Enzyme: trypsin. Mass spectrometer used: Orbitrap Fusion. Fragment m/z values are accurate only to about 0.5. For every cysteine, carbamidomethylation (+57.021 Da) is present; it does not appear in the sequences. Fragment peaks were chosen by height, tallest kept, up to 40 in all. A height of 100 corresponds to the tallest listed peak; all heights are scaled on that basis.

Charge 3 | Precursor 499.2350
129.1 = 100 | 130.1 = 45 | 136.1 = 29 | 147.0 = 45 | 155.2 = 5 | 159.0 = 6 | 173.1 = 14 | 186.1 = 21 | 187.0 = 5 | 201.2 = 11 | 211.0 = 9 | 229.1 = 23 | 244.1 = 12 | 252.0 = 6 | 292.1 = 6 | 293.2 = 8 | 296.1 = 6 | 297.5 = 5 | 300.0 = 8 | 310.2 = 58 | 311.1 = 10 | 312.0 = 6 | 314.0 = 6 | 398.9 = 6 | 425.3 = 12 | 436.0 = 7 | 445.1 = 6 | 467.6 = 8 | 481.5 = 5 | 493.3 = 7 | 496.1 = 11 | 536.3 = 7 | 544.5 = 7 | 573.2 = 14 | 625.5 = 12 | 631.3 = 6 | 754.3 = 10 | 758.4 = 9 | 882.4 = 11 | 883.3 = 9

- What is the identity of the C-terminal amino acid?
  Residue: lysine (K).

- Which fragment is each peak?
  147.0 y1 +K, 310.2 y2 +Y, 425.3 y3 +D, 496.1 y4 +A, 754.3 y6 +EE, 882.4 y7 +K, 229.1 b2 +[Acetyl]-GE, 300.0 b3 +A, 536.3 b10++, 129.1 y1-H2O, 292.1 y2-H2O, 293.2 y2-NH3, 211.0 b2-H2O, 201.2 a2, 625.5 y5 or y11-H2O++, 493.3 precursor-H2O+++, 136.1 imm Y

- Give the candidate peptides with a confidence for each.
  {"[Acetyl]-GEAEGKKEEADYK": "very high, 99%"}

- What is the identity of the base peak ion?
  At m/z 129.1: y1-H2O, corresponding to the last residue (K), charge 1+ after loss of water.

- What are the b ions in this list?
  b2, b3 and b10.